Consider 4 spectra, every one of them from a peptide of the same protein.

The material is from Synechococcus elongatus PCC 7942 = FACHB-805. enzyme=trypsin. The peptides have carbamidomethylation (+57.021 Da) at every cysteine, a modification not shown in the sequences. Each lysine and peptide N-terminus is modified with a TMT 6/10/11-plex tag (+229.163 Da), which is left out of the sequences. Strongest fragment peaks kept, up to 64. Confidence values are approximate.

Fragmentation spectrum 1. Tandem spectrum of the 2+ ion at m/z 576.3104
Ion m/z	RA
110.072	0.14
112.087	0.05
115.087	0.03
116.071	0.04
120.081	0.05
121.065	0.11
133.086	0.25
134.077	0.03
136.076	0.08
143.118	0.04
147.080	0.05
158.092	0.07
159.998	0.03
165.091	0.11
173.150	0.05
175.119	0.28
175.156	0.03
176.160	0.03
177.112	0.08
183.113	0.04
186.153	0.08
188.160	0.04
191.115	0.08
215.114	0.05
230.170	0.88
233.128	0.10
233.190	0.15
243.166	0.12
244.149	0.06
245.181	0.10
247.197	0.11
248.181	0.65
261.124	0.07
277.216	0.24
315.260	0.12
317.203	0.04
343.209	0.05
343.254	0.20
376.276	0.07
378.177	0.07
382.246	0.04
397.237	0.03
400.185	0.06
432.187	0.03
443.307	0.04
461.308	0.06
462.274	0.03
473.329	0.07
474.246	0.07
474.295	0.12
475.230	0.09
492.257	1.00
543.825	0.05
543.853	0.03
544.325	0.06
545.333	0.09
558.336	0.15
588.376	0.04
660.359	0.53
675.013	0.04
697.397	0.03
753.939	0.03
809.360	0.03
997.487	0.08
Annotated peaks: 175.119 y1 +R | 492.257 y4 +PYG | 809.360 y7 +MAD | 343.254 b1 +I | 474.295 b2 +M | 545.333 b3 +A | 660.359 b4 +D | 158.092 y1-NH3 | 215.114 y2-NH3 | 378.177 y3-NH3 | 474.246 y4-H2O | 475.230 y4-NH3 | 315.260 a1 | 112.087 Imm-R-NH3 | 136.076 Imm-Y | 230.170 tag ion
Candidate: IMADPYGR (confident)

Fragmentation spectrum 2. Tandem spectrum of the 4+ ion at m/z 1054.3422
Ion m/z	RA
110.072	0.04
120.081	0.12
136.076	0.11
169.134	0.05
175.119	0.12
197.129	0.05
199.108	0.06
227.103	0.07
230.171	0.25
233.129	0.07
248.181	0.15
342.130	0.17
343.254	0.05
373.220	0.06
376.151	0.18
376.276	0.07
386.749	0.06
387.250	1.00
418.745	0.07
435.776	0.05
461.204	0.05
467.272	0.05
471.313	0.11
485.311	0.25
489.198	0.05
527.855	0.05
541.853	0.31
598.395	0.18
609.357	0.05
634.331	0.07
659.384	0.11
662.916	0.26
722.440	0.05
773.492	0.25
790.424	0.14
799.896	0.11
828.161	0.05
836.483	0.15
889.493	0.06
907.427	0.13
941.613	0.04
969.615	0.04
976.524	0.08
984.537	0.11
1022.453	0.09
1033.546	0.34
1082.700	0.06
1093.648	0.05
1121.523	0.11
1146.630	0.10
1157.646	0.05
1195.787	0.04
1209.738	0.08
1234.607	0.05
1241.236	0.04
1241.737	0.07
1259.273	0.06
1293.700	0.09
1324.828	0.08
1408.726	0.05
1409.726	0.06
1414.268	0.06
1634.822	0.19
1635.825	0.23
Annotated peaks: 175.119 y1 +R | 659.384 y6 | 790.424 y7 +M | 889.493 y8 +V | 976.524 y9 +S | 1033.546 y10 +G | 1146.630 y11 +L | 1293.700 y12 +F | 1408.726 y13 +D | 1634.822 y15 +PE | 773.492 b3 +KAD | 387.250 b3 2+ | 435.776 b4 2+ +P | 969.615 b5 +V | 485.311 b5 2+ | 1082.700 b6 +L | 541.853 b6 2+ | 1195.787 b7 +L | 598.395 b7 2+ | 1324.828 b8 +E | 662.916 b8 2+ | 1241.236 b16 2+ | 941.613 a5 | 169.134 PV-CO internal | 197.129 PV internal | 199.108 EP-CO internal | 227.103 EP internal | 342.130 PED internal | 489.198 PEDF internal | 120.081 Imm-F | 230.171 tag ion | 1241.737 b16 2+ isotope | 1409.726 y13 isotope | 1635.825 y15 isotope
Candidate: KADPVLLEPVM[Oxidation]KVEVEVPEDFLGSVMGNLISR (confident)

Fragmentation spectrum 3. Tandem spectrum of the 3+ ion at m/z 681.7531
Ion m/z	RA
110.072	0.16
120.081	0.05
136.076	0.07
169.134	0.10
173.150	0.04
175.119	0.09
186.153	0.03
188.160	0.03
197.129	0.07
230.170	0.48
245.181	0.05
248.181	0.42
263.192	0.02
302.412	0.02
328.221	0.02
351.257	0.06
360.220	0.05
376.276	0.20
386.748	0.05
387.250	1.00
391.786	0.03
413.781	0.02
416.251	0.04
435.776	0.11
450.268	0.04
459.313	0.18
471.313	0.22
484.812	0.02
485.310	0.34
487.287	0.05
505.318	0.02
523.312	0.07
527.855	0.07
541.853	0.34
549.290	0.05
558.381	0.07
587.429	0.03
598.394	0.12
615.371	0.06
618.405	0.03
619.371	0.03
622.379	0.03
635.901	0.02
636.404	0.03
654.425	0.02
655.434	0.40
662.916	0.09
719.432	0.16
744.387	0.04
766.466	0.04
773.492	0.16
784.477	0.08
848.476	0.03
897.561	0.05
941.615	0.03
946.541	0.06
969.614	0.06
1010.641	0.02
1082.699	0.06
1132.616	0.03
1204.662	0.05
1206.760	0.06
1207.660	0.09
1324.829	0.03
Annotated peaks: 376.276 y1 +K | 523.312 y2 +M[Oxidation] | 622.379 y3 +V | 719.432 y4 +P | 360.220 y4 2+ | 848.476 y5 +E | 587.429 b1 +K | 773.492 b3 +AD | 387.250 b3 2+ | 435.776 b4 2+ +P | 969.614 b5 +V | 485.310 b5 2+ | 1082.699 b6 +L | 541.853 b6 2+ | 598.394 b7 2+ +L | 1324.829 b8 +E | 662.916 b8 2+ | 459.313 y2-CH4SO | 558.381 y3-CH4SO | 655.434 y4-CH4SO | 328.221 y4-CH4SO 2+ | 784.477 y5-CH4SO | 897.561 y6-CH4SO | 1010.641 y7-CH4SO | 1206.760 y9-CH4SO | 941.615 a5 | 169.134 PV-CO internal | 197.129 PV internal | 230.170 tag ion
Candidate: KADPVLLEPVM[Oxidation]K (confident)

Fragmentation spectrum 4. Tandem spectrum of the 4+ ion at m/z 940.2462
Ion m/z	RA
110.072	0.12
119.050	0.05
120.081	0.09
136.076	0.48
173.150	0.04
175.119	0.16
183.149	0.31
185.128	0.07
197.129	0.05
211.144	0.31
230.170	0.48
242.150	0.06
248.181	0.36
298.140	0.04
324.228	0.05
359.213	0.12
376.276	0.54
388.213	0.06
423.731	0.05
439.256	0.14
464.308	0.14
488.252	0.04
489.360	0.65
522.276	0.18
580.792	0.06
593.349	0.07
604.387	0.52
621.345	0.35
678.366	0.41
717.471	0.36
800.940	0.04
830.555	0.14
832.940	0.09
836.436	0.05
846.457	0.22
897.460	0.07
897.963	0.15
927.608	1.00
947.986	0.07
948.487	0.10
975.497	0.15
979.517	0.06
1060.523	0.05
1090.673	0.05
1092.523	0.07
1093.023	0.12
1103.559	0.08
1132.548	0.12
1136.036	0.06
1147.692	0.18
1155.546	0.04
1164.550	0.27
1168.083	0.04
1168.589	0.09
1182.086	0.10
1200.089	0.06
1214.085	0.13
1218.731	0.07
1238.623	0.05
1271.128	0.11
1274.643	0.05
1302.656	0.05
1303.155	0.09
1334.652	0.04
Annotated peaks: 376.276 y1 +K | 489.360 y2 +I | 604.387 y3 +D | 717.471 y4 +I | 830.555 y5 +L | 927.608 y6 +P | 464.308 y6 2+ | 1090.673 y7 +Y | 1147.692 y8 +G | 1218.731 y9 +A | 359.213 b1 +E | 522.276 b2 +Y | 621.345 b3 +V | 678.366 b4 +G | 846.457 b6 +PA | 975.497 b7 +E | 1103.559 b8 +Q | 832.940 b11 2+ +GM[Oxidation]K | 897.460 b12 2+ +E | 947.986 b13 2+ +T | 1092.523 b15 2+ +CE | 1136.036 b16 2+ +S | 1164.550 b17 2+ +G | 1214.085 b18 2+ +V | 1334.652 b21 2+ +LAG | 1155.546 b17-H2O 2+ | 593.349 a3 | 183.149 PL-CO internal | 185.128 LA internal | 211.144 PL internal | 242.150 LAG internal | 298.140 PAE internal | 324.228 PLI internal | 439.256 PLID internal | 136.076 Imm-Y | 230.170 tag ion | 897.963 b12 2+ isotope | 948.487 b13 2+ isotope | 1093.023 b15 2+ isotope
Candidate: EYVGPAEQGM[Oxidation]KETCESGVLAGYPLIDIK (confident)

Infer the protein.
Elongation factor G (fusA, Q31PV4).

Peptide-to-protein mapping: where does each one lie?
IMADPYGR (317-324), EYVGPAEQGMKETCESGVLAGYPLIDIK (536-563), KADPVLLEPVMK (595-606), KADPVLLEPVMKVEVEVPEDFLGSVMGNLISR (595-626).

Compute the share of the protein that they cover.
68 of 694 residues (10%).